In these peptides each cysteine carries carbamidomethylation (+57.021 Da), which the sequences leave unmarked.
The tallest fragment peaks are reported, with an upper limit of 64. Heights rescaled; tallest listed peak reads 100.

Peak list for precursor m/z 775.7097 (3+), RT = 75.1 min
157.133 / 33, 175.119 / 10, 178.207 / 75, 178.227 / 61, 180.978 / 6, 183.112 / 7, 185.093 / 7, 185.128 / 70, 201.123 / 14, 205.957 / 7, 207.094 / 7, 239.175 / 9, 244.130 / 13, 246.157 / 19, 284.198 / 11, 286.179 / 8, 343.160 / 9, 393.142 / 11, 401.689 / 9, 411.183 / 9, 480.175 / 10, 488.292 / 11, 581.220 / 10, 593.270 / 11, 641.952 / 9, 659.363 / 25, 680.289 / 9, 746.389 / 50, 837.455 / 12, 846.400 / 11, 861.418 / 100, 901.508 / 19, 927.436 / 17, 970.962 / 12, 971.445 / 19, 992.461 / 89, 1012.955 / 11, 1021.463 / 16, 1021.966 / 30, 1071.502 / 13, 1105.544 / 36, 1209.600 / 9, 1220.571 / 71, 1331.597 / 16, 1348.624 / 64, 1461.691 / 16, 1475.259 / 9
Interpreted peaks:
m/z 861.418: y7
m/z 992.461: y8
m/z 1220.571: b11
m/z 185.128: b2
m/z 1348.624: y11
m/z 746.389: y6
m/z 1105.544: b10
m/z 157.133: a2
m/z 1021.966: y17++ 13C
m/z 659.363: y5
m/z 246.157: y2
m/z 927.436: y15++
m/z 1331.597: y11-NH3
m/z 1461.691: y12
m/z 1021.463: y17++
m/z 201.123: internal VT
m/z 1012.955: y17-NH3++
m/z 488.292: y3
m/z 284.198: b3
m/z 393.142: internal YND
m/z 846.400: b8-H2O
m/z 480.175: internal SYND
m/z 175.119: y1
m/z 343.160: internal NDI
m/z 183.112: internal VT-H2O
Peptide call: LAVTSYNDIQDLMDSGNK[GG]AR
Confidence in the match: 99%
Next best: none
PTMs: a diglycine remnant of ubiquitin on K18
Chemical formula: C96H157N29O36S
Theoretical neutral mass: 2324.1067 Da
Order not fixed by the main ion series: L1-A2, T4-S5, Y6-D8, G16-N17

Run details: Species sampled: Homo sapiens. Sample details: strain: HEK293T; material: cells; genotype: mysterin wild type overexpression; extract: K-ε-GG ubiquitin remnant peptide enrichment. Enzymatic digestion was performed using trypsin. Measured on Orbitrap Fusion Lumos (HCD).